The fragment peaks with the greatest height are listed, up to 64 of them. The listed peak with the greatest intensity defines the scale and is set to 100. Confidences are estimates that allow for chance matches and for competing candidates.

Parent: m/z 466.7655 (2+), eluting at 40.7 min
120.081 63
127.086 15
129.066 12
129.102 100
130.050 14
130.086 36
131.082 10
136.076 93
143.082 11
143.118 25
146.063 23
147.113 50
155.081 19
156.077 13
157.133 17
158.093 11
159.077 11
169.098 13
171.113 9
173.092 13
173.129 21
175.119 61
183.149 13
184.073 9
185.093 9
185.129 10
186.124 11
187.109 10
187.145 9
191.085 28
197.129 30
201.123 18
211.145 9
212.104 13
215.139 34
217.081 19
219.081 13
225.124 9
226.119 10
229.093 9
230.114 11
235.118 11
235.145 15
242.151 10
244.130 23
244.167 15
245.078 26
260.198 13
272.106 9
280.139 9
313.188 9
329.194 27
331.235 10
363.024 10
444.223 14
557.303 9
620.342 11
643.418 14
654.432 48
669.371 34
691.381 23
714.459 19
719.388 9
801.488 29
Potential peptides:
1. MSAALQAIK, almost certain, 99%
Mods: none
Formula: C40H73N11O12S
Precursor mass error: +0.4 ppm
Intensity explained: 25%
Backbone bonds with an ion: 6 of 8
Observed mass: 931.516 Da
Assignments: 129.10 [y1-18] | 130.09 [y1-17] | 147.11 [y1] | 191.09 [a2] | 219.08 [b2] | 260.20 [y2] | 272.11 [b3-18] | 331.24 [y3] | 643.42 [y6] | 714.46 [y7] | 801.49 [y8]

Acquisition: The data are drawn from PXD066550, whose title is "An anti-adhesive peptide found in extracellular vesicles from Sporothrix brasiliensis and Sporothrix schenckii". Organism: Sporothrix sp. The peptides result from digestion with trypsin. The peptide ions were fragmented by HCD; the mass spectrometer was Orbitrap Exploris 480.